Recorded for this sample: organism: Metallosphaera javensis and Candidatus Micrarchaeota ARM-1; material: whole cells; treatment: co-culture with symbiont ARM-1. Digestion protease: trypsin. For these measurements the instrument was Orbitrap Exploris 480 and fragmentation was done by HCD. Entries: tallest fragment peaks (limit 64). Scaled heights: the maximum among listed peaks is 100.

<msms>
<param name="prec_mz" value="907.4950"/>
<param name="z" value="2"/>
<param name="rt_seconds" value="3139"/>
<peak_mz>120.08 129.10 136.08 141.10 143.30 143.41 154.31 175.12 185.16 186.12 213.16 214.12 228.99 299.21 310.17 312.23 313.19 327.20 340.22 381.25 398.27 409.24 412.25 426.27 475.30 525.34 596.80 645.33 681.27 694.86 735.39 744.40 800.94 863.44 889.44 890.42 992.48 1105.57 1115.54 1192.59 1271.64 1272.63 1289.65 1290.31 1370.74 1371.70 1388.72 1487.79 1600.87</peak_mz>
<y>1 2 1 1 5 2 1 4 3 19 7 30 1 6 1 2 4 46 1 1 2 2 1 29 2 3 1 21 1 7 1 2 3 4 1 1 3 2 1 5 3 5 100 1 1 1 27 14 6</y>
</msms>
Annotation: y1 +R = 175.12 | y4 +SAK[Methyl] = 475.30 | y6 +ME = 735.39 | y7 +Q = 863.44 | y8 +E = 992.48 | y9 +L = 1105.57 | y10 +S = 1192.59 | y10²⁺ = 596.80 | y11 +P = 1289.65 | y11²⁺ = 645.33 | y12 +V = 1388.72 | y12²⁺ = 694.86 | y13 +V = 1487.79 | y13²⁺ = 744.40 | y14 +L = 1600.87 | y14²⁺ = 800.94 | b2 +NV = 214.12 | b3 +L = 327.20 | b4 +V = 426.27 | b5 +V = 525.34 | y11-H2O = 1271.64 | y11-NH3 = 1272.63 | y12-NH3 = 1371.70 | b3-NH3 = 310.17 | b4-NH3 = 409.24 | a2 = 186.12 | a3 = 299.21 | a4 = 398.27 | internal VL-CO = 185.16 | internal VL = 213.16 | internal VLV = 312.23
Leading candidate: NVLVVPSLEQMESAK[Methyl]R
How sure: 0.85
Chemical formula: C78H136N22O25S; Calculated mass: 1812.9768 Da; Share of listed intensity explained: 93%; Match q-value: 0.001; Precursor neutral mass: 1812.975 Da; Residues whose order the peaks leave open: N1-V2, M11-E12, S13-K15